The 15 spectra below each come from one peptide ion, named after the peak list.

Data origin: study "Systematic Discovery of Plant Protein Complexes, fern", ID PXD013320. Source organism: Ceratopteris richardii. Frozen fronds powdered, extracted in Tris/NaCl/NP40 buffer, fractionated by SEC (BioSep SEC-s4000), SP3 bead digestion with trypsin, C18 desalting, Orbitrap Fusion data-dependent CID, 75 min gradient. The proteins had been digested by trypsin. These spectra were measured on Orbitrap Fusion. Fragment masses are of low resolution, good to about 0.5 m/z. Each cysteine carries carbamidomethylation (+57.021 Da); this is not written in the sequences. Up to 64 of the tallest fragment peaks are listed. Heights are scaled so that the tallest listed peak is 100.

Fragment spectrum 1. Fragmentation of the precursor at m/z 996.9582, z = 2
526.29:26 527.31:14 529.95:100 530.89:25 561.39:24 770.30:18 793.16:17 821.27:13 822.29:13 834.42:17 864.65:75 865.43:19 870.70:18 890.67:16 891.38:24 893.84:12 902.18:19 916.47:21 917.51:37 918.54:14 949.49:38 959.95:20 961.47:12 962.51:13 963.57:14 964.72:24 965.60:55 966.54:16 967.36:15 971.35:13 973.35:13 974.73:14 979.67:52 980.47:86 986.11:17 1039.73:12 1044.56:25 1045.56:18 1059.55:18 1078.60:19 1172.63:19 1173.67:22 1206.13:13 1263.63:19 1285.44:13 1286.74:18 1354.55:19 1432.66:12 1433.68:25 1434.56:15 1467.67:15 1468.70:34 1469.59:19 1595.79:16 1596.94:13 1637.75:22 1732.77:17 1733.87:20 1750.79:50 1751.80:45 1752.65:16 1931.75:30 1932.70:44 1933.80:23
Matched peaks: 526.29: y5 | 561.39: b5 | 821.27: b7 | 916.47: y8 | 949.49: b8 | 1044.56: y9 | 1045.56: y9 M+1 | 1059.55: b9-H2O | 1172.63: y10 | 1432.66: y12 | 1467.67: b12 | 1595.79: y13 | 1596.94: y13 M+1 | 1732.77: b15-NH3 | 1733.87: b15-NH3 M+1
Interpretation: DPNAYM[Oxidation]LQQFENPANPK, good
Modifications: oxidation on M6 | Formula: C87H129N23O29S

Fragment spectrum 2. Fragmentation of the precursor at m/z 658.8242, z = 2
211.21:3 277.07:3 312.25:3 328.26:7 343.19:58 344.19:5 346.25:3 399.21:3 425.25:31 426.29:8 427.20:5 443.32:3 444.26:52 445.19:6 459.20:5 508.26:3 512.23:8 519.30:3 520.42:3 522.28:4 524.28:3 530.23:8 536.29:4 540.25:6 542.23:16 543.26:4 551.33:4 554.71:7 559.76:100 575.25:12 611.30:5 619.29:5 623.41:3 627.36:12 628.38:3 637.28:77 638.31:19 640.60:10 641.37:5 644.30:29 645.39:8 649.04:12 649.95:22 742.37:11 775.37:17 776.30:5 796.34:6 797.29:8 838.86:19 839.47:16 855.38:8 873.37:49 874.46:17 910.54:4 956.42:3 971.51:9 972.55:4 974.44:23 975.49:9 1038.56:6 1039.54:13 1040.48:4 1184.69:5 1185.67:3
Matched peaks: 343.19: y3 | 346.25: b3 | 425.25: b4-H2O | 444.26: y4 | 445.19: y4 M+1 | 524.28: b5-H2O | 542.23: b5 | 543.26: b5 M+1 | 575.25: y5 | 627.36: a6 | 637.28: b6-H2O | 638.31: b6-H2O M+1 | 644.30: y6-H2O | 645.39: y6-H2O M+1 | 649.95: precursor-H2O++ | 742.37: b7 | 775.37: y7 | 776.30: y7 M+1 | 855.38: b8-H2O | 873.37: b8 | 874.46: y8 | 956.42: b9-H2O | 971.51: y9 | 972.55: y9 M+1 | 974.44: b9 | 975.49: b9 M+1
Interpretation: DTEPVLSMTPLN, firm
Modifications: none | Formula: C56H93N13O21S

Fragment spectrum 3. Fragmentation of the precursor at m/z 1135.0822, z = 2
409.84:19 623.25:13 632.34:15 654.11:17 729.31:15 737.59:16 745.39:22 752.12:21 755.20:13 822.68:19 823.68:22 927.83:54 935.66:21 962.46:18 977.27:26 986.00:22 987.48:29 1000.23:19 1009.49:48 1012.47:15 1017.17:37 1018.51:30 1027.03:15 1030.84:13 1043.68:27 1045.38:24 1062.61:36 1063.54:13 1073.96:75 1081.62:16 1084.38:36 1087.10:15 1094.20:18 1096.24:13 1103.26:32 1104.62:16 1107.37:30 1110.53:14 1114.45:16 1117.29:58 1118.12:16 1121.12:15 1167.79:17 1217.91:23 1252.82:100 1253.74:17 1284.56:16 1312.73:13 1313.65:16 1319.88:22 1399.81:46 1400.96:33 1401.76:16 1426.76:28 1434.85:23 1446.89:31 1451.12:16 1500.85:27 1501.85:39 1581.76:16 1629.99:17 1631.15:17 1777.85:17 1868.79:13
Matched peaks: 623.25: b5-NH3 | 745.39: y7 | 962.46: y17++ | 1114.45: b9 | 1252.82: y12 | 1253.74: y12 M+1 | 1312.73: b11 | 1399.81: y13 | 1400.96: y13 M+1 | 1500.85: y14 | 1629.99: y15 | 1631.15: y15 M+1
Interpretation: M[Oxidation]PTFFETFPVVLVDGEGIVR, good
Modifications: oxidation on M1 | Formula: C106H161N23O30S

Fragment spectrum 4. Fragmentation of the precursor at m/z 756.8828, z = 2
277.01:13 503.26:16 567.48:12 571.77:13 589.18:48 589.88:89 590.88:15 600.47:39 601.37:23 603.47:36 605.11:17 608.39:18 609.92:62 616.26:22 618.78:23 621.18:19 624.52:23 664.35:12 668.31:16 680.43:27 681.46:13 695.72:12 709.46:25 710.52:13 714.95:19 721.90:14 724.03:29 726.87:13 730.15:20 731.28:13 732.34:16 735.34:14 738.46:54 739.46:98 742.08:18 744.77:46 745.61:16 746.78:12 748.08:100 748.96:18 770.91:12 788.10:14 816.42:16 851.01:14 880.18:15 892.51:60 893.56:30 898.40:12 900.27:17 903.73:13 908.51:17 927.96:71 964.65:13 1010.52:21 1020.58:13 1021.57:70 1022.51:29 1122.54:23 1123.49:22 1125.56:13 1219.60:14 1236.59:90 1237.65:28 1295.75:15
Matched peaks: 277.01: b2 | 503.26: y5 | 616.26: y6 | 618.78: y11++ | 621.18: b5 | 732.34: b6-H2O | 748.08: precursor-H2O++ | 892.51: y8 | 893.56: y8 M+1 | 1010.52: b8 | 1021.57: y9 | 1022.51: y9 M+1 | 1122.54: y10 | 1125.56: b9 | 1219.60: y11-NH3 | 1236.59: y11 | 1237.65: y11 M+1 | 1295.75: b11
Interpretation: YLNTEEFIDAVAK, firm
Modifications: none | Formula: C69H105N15O23

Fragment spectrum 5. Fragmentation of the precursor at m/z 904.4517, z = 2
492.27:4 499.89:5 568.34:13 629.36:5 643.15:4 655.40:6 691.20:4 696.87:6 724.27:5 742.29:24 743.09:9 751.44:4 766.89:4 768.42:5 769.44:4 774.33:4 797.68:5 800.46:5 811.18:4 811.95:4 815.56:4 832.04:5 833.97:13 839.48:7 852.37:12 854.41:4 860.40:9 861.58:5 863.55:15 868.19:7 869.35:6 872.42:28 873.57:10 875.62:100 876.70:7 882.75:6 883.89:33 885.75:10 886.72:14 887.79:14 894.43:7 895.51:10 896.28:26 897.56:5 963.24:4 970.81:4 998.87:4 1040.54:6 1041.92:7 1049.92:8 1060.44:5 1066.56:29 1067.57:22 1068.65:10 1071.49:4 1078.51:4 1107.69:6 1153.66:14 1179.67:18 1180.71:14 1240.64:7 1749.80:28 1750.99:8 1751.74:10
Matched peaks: 568.34: y4 | 629.36: b6 | 655.40: y5 | 724.27: b7-H2O | 742.29: b7 | 743.09: b7 M+1 | 751.44: y6-NH3 | 768.42: y6 | 839.48: y7 | 894.43: b9-H2O | 895.51: precursor-H2O++ | 1040.54: b11 | 1066.56: y10 | 1067.57: y10 M+1 | 1153.66: b12 | 1179.67: y11 | 1180.71: y11 M+1 | 1240.64: b13
Interpretation: DGVEEVLGLGALSEYEK, good
Modifications: none | Formula: C79H126N18O30

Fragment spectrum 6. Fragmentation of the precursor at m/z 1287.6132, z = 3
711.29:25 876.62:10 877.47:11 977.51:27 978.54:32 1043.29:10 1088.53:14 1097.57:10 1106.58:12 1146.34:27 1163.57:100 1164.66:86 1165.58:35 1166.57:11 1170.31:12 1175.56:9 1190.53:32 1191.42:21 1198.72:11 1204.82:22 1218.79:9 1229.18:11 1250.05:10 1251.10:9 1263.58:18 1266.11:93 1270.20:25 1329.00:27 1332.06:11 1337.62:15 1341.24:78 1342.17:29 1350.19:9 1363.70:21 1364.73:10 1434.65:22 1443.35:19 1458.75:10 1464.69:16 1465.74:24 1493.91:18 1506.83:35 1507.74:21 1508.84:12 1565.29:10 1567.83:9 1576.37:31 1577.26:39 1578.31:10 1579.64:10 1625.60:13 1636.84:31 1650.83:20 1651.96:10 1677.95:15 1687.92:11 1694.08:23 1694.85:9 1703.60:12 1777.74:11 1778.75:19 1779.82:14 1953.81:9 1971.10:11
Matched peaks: 711.29: b7 | 876.62: y15++ or y8 | 977.51: y9 | 1163.57: y10 | 1164.66: y10 M+1 | 1190.53: b12-H2O or b25-H2O++ | 1218.79: y23-H2O++ | 1250.05: b26++ | 1263.58: y24++ | 1363.70: y12 | 1364.73: y12 M+1 | 1464.69: y13 | 1506.83: b16 | 1507.74: b16 M+1 | 1625.60: y32++ | 1650.83: y14 | 1651.96: y14 M+1
Interpretation: MTPQPGVPAEEAGAAVAAESSTGTWTTVWTDGLTSLDR, good
Modifications: none | Formula: C166H258N44O60S

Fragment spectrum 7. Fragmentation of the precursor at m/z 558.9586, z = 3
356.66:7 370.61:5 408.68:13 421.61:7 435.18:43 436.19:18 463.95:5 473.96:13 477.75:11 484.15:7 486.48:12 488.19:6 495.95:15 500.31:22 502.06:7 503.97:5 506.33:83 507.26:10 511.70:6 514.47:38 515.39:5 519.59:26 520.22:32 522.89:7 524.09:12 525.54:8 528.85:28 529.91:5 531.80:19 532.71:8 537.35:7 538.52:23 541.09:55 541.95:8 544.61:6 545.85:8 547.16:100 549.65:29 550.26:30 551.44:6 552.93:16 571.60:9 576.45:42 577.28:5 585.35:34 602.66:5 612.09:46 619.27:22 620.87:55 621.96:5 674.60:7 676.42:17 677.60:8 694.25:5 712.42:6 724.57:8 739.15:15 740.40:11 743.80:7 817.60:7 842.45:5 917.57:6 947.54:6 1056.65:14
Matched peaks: 435.18: y3 | 500.31: b10++ | 503.97: y10++ | 506.33: y4 | 507.26: y4 M+1 | 528.85: b11++ | 576.45: b12-H2O++ | 585.35: b12++ | 612.09: b13-H2O++ | 619.27: y5 | 620.87: b13++ | 676.42: y6 | 677.60: y6 M+1 | 1056.65: b11
Interpretation: ATHIM[Oxidation]VATGTGIAPYR, firm
Modifications: oxidation on M5 | Formula: C73H119N21O22S

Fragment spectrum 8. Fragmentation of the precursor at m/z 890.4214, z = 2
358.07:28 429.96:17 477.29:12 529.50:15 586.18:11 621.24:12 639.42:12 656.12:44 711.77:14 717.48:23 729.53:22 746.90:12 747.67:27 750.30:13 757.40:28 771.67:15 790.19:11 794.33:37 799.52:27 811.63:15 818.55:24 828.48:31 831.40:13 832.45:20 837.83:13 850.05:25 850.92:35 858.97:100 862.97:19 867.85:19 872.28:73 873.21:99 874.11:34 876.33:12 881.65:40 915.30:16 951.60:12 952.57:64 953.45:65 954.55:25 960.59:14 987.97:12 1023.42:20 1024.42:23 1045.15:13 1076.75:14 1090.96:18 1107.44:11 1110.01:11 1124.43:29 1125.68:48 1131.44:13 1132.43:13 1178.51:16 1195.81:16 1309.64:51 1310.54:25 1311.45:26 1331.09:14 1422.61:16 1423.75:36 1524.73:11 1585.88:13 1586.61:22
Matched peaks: 358.07: b3 | 639.42: b6-NH3 | 656.12: b6 | 711.77: y13++ | 757.40: b7 | 794.33: y6 | 828.48: b8 | 881.65: precursor-H2O++ | 952.57: y8 | 1023.42: y9 | 1107.44: y10-NH3 | 1124.43: y10 | 1178.51: y11-NH3 | 1195.81: y11 | 1309.64: y12 | 1310.54: y12 M+1 | 1422.61: y13 | 1585.88: y14
Interpretation: GHYLNATAGTTEEM[Oxidation]LR, firm
Modifications: oxidation on M14 | Formula: C74H118N22O27S

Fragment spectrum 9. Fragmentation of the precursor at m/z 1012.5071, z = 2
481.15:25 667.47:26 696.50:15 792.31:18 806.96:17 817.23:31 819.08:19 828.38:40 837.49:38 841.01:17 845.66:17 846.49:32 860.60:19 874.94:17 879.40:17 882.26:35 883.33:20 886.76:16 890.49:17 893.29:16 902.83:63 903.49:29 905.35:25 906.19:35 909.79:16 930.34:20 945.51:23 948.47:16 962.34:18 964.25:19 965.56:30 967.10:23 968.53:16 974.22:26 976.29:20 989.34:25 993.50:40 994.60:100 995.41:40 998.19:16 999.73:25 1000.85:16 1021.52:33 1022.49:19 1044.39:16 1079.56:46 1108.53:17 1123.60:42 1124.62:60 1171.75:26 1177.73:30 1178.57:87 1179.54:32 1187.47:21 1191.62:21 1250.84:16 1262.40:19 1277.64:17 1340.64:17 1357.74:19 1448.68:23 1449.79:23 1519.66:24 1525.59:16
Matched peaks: 481.15: y4 | 667.47: y6 | 696.50: y13++ | 817.23: y16++ | 828.38: b8-H2O | 837.49: y8 | 846.49: b8 | 945.51: b9 | 948.47: y9-NH3 or y18++ | 965.56: y9 | 1079.56: y10 | 1178.57: y11 | 1179.54: y11 M+1 | 1187.47: b11 | 1277.64: y12 | 1340.64: b13-NH3 | 1357.74: b13 | 1448.68: y14 | 1449.79: y14 M+1 | 1519.66: y15
Interpretation: EFDLAGNVVNQGLSVYGNK, firm
Modifications: none | Formula: C89H138N24O30

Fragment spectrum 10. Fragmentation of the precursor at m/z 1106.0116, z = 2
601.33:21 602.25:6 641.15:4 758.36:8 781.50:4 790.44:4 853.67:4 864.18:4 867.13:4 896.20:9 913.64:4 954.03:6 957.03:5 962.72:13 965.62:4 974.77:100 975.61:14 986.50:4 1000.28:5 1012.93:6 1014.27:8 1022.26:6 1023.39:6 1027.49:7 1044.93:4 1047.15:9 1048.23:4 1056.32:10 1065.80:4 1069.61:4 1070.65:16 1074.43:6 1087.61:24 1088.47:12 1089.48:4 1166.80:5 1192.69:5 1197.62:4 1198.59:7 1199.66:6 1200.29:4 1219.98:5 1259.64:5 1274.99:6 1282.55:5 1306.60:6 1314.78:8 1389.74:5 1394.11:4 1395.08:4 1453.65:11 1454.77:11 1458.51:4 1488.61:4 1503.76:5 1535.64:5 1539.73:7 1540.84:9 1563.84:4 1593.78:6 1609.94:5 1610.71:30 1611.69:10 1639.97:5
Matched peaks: 601.33: y5 | 602.25: y5 M+1 | 758.36: b7 | 974.77: y17++ | 1056.32: y18++ | 1306.60: y11 | 1453.65: y12 | 1454.77: y12 M+1 | 1535.64: y13-NH3 | 1593.78: b14-NH3 | 1610.71: b14 | 1611.69: b14 M+1
Interpretation: VYPLDAVFDNM[Oxidation]DDVPEDIK, good
Modifications: oxidation on M11 | Formula: C98H147N21O35S

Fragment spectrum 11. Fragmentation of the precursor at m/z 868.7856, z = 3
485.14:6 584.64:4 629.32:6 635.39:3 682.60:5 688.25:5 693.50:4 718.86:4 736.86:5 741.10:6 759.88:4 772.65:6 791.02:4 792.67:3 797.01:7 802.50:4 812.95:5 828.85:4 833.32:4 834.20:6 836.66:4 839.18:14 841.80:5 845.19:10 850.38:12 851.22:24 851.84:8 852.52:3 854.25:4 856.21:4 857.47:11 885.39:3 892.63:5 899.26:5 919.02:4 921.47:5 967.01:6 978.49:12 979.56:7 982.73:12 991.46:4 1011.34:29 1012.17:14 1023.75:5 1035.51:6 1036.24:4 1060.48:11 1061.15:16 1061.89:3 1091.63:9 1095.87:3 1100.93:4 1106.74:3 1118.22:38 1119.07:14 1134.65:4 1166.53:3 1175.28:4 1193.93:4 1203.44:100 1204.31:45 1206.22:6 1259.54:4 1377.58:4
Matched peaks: 485.14: b5 | 792.67: b16++ | 839.18: y15++ | 845.19: y24+++ | 982.73: y18++ | 1011.34: y19++ | 1060.48: y20++ | 1118.22: y21++ | 1134.65: y10 | 1203.44: y23++ | 1377.58: y12
Interpretation: AQGLDVGSSLVEADKLELATSLMEK, good
Modifications: none | Formula: C111H190N28O41S

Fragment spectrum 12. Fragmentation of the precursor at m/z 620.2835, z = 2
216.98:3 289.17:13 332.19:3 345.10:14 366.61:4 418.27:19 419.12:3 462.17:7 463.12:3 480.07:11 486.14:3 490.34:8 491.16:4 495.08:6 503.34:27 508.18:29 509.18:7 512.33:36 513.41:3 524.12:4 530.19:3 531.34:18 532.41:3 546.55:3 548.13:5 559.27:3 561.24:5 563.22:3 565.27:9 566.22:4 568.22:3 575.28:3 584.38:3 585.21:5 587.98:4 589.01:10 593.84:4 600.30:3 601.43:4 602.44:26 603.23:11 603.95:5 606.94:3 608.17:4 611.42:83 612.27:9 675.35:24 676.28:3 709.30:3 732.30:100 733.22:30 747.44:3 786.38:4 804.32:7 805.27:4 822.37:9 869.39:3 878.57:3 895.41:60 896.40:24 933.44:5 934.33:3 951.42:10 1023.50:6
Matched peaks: 289.17: y2 | 345.10: b3 | 418.27: y3 | 419.12: y3 M+1 | 490.34: b4-H2O | 503.34: y9-H2O++ | 508.18: b4 | 509.18: b4 M+1 | 512.33: y9++ | 531.34: y4 | 532.41: y4 M+1 | 548.13: b5-NH3 | 565.27: b5 | 566.22: b5 M+1 | 600.30: y5-H2O | 611.42: precursor-H2O++ | 675.35: y6 | 676.28: y6 M+1 | 709.30: b7 | 732.30: y7 | 733.22: y7 M+1 | 804.32: b8-H2O | 822.37: b8 | 895.41: y8 | 896.40: y8 M+1 | 933.44: b9-H2O | 951.42: b9 | 1023.50: y9
Interpretation: TDQYGGSLENR, firm
Modifications: none | Formula: C50H78N16O21

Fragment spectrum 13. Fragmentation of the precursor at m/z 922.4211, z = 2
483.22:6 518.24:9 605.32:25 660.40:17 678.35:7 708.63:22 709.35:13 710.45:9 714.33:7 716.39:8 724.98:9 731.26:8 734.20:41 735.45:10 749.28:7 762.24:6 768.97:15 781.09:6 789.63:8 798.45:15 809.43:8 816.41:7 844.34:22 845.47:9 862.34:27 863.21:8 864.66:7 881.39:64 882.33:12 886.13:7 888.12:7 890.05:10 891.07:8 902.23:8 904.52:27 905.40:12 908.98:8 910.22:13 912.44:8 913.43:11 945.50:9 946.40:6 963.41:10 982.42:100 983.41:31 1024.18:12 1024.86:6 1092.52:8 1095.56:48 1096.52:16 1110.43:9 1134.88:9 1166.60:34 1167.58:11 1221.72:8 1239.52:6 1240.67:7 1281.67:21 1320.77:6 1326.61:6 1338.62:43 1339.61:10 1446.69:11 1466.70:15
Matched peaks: 518.24: y4 | 605.32: y5 | 678.35: b6 | 716.39: y6-H2O | 724.98: y13-H2O++ | 731.26: b7-H2O | 734.20: y6 or y13++ | 749.28: b7 | 798.45: y14++ | 844.34: b8-H2O | 845.47: b8-H2O M+1 | 862.34: b8 | 863.21: b8 M+1 | 881.39: y7 | 882.33: y7 M+1 | 913.43: precursor-H2O++ | 945.50: b9-H2O | 963.41: b9 | 982.42: y8 | 983.41: y8 M+1 | 1092.52: b10-H2O | 1095.56: y9 | 1096.52: y9 M+1 | 1110.43: b10 | 1166.60: y10 | 1167.58: y10 M+1 | 1239.52: b11 | 1281.67: y11 | 1326.61: b12 | 1338.62: y12 | 1339.61: y12 M+1 | 1466.70: y13
Interpretation: FTEQGDALTFESEVDR, firm
Modifications: none | Formula: C79H118N20O31

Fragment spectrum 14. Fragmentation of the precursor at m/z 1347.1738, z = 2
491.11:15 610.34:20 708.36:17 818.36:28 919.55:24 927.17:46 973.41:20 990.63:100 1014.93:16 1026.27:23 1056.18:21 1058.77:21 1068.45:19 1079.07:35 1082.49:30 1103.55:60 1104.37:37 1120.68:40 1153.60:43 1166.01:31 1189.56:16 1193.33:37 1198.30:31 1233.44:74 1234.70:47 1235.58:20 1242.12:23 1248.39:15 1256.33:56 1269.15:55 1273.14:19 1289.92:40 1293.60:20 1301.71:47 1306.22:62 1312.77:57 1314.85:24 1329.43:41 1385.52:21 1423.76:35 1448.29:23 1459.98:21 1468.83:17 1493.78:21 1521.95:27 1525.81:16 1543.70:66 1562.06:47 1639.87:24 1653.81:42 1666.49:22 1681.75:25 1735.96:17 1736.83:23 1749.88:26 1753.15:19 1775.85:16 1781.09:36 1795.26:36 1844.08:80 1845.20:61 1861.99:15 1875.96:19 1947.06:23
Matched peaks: 818.36: y8 | 919.55: y9 | 973.41: y10-NH3 | 990.63: y10 | 1079.07: y21++ | 1103.55: y11 | 1104.37: y11 M+1 | 1233.44: b11 | 1234.70: y12 | 1235.58: y12 M+1 | 1562.06: y15 | 1844.08: y18 | 1845.20: y18 M+1 | 1875.96: b17
Interpretation: EM[Oxidation]LM[Oxidation]PTDPNATIIMLATGTGIAPFR, good
Modifications: oxidation on M2 and oxidation on M4 | Formula: C117H193N29O37S3

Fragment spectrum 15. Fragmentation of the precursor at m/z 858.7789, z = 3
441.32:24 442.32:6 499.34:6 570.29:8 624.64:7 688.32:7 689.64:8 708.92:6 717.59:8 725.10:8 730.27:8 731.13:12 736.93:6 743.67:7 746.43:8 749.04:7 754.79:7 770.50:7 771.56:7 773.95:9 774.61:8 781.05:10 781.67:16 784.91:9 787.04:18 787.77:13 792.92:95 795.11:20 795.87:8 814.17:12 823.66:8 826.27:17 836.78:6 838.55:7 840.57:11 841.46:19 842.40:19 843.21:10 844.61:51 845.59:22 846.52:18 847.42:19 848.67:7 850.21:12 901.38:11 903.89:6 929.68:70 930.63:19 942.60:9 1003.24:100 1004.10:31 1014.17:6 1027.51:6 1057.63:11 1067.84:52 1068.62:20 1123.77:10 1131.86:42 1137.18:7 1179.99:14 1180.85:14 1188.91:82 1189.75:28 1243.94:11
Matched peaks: 441.32: b4 | 442.32: b4 M+1 | 570.29: b5 | 708.92: b13++ | 730.27: y14++ | 792.92: y22+++ | 795.11: y15++ | 844.61: y16++ | 901.38: y17++ | 929.68: y18++ | 1003.24: y19++ | 1014.17: b19++ | 1057.63: y10 | 1067.84: y20++ | 1131.86: y21++ | 1188.91: y22++
Interpretation: VVNQEFGIVEGLMTTVHATTATQK, good
Modifications: none | Formula: C112H184N30O37S